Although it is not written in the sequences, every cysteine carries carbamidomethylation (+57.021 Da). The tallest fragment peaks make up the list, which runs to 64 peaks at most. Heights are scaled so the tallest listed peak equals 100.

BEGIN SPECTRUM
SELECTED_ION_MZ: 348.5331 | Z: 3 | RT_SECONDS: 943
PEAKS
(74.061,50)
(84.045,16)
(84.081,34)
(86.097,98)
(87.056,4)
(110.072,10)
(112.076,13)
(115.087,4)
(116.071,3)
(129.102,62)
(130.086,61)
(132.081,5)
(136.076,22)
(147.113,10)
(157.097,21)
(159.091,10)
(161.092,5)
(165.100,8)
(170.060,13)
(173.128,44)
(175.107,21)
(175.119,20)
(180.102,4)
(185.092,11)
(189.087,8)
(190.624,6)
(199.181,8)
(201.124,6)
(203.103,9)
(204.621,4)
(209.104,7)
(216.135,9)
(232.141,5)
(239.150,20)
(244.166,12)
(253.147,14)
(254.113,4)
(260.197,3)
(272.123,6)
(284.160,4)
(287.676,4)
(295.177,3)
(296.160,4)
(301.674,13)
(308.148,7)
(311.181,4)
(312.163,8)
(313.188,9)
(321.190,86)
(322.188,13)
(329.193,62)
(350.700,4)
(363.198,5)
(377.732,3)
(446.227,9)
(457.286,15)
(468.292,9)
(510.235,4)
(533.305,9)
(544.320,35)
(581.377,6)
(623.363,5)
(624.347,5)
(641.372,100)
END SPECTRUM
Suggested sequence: TTSIPSKPGR
Confidence in the match: 0.99
Monoisotopic mass: 1042.5771 Da; Error: +0.3 ppm; Bonds covered: 8 of 9; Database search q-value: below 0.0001; Observed mass: 1042.577 Da; Order taken from the database: none
Assignments: 74.061 a1; 84.081 K-NH3 immonium; 86.097 L/I immonium; 161.092 int. TS-CO; 165.100 y3++; 173.128 int. SI-CO; 175.107 a2; 175.119 y1; 185.092 b2-H2O; 189.087 int. TS; 201.124 int. SI; 203.103 b2; 216.135 int. SK; 232.141 y2; 272.123 b3-H2O; 295.177 int. PSK-H2O; 311.181 y3-H2O; 312.163 y3-NH3; 313.188 int. PSK; 321.190 y6++; 329.193 y3; 377.732 y7++; 457.286 y4; 544.320 y5; 623.363 y6-H2O; 624.347 y6-NH3; 641.372 y6

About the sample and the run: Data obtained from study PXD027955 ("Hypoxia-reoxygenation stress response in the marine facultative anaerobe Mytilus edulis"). In terms of species, the sample is from Mytilus edulis. Conditions of this sample: material: digestive gland mitochondria; extract: phosphoprotein enrichment; treatment: normoxic control. Proteolysis was carried out with trypsin. Instrument: Q Exactive.